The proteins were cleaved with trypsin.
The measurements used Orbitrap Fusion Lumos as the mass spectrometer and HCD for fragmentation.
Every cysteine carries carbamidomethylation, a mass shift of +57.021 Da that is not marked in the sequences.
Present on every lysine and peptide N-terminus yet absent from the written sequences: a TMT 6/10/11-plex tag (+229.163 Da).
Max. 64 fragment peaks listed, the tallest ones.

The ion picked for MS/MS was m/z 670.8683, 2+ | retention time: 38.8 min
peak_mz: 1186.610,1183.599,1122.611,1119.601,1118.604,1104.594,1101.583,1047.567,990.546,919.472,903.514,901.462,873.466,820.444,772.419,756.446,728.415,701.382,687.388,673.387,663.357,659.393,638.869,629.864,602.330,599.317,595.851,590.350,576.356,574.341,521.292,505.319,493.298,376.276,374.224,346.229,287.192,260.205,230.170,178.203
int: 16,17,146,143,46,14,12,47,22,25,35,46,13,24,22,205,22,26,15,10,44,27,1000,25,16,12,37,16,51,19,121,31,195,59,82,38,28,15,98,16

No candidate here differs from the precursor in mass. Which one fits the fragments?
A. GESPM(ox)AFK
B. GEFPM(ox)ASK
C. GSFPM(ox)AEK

Chosen: C (GSFPM(ox)AEK).

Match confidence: very strong
Ion assignments: intact tag 230.170, b1 287.192, a2 346.229, b2 374.224, y1 376.276, a3 493.298, y2 505.319, b3 521.292, y3 576.356, precursor-CH4SO 2+ 638.869, y4-CH4SO 659.393, b5-CH4SO 701.382, y5-CH4SO 756.446, b6-CH4SO 772.419, y5 820.444, b7-CH4SO 901.462, y6-CH4SO 903.514, y7-CH4SO 990.546